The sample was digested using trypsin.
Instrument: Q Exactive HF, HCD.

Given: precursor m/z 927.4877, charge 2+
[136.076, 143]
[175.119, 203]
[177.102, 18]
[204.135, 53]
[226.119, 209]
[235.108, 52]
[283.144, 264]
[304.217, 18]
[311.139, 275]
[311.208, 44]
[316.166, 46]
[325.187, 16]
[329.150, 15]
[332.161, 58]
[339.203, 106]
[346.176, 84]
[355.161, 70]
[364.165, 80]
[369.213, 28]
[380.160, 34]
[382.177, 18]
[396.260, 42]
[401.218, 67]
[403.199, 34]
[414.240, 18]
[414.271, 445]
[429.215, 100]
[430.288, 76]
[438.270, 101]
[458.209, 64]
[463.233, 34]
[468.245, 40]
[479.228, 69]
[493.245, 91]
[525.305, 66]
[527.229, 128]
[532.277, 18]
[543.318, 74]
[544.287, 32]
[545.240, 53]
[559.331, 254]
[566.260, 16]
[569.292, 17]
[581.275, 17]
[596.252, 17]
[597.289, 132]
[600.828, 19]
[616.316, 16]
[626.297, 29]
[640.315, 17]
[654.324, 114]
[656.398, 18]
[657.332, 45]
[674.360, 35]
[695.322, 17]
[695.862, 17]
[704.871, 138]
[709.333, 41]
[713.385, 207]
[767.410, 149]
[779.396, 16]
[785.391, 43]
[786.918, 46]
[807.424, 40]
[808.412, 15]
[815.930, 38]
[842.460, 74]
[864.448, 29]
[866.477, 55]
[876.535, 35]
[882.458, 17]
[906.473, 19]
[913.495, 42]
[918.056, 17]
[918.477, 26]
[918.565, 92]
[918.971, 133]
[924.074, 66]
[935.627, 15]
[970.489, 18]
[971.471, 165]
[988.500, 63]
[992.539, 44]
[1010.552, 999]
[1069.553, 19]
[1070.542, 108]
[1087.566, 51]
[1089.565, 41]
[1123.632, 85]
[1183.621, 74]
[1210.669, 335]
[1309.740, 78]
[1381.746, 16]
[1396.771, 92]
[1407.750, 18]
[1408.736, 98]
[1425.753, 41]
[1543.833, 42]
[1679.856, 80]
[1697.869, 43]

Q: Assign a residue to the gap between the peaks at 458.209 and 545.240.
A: The gap is 87.031, which matches serine (S), residue mass 87.032.

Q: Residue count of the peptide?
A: The peptide has 17 residues.

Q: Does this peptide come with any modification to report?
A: No, none to report.

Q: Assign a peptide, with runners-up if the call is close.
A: YFFSVSLPAGEIEPLGK, probability 99%

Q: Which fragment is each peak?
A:
204.135  y2
414.271  y4
543.318  y5
656.398  y6
842.460  y8
913.495  y9
1010.552  y10
1123.632  y11
1210.669  y12
1309.740  y13
1396.771  y14
1543.833  y15
311.139  b2
458.209  b3
545.240  b4
396.260  y4-H2O
525.305  y5-H2O
992.539  y10-H2O
527.229  b4-H2O
626.297  b5-H2O
283.144  a2
918.477  p-H2O++
918.971  p-NH3++
226.119  int(PAG)
235.108  int(FS)
339.203  int(LPAG)
355.161  int(PAGE)
364.165  int(FFS-H2O)
369.213  int(SLPA)
382.177  int(FFS)
468.245  int(PAGEI)
597.289  int(PAGEIE)
136.076  immonium Y